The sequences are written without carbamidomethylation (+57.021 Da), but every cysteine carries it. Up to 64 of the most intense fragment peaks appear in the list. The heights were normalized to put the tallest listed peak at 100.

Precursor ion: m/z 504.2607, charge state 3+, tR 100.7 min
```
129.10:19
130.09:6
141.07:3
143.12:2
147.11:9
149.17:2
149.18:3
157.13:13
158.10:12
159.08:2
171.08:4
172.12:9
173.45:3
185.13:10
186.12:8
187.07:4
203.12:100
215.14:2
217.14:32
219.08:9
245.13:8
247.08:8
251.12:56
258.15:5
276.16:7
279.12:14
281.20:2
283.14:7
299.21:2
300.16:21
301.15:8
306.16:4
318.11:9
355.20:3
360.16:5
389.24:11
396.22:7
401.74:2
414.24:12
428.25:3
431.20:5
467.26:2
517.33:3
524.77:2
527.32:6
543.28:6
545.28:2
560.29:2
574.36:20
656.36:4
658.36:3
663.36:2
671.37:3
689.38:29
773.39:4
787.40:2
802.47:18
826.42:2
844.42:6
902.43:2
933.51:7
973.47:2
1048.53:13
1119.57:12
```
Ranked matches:
1) FMIADMLDGKIEK (0.99)
Molecular formula: C67H111N15O20S2
Precursor error: +2.1 ppm
Bond coverage: 11 of 12
Source protein: Putative acyl carrier protein (HMPREF0397_0910, D5RCH5)
Precursor neutral mass: 1509.760 Da
Assigned peaks:
129.10  y1-H2O
130.09  y1-NH3
147.11  y1
251.12  a2
258.15  y2-H2O
276.16  y2
279.12  b2
299.21  internal-GKI
300.16  internal-IAD
301.15  internal-DGK
318.11  internal-ADM
360.16  internal-DML
389.24  y3
401.74  y7++
414.24  internal-LDGK
428.25  internal-GKIE
431.20  internal-MIAD
467.26  y8++
517.33  y4
524.77  y9++
560.29  y10++
574.36  y5
671.37  y6-H2O
689.38  y6
802.47  y7
933.51  y8
1048.53  y9
1119.57  y10

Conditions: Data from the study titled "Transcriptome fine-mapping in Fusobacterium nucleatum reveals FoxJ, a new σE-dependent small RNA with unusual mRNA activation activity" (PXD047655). Species: Fusobacterium nucleatum subsp. nucleatum ATCC 23726. Experimental condition: strain: ATCC 23726; material: cells; genome: NZ_CP028109.1. Cleavage enzyme: trypsin. Data were collected with HCD fragmentation on Orbitrap Fusion.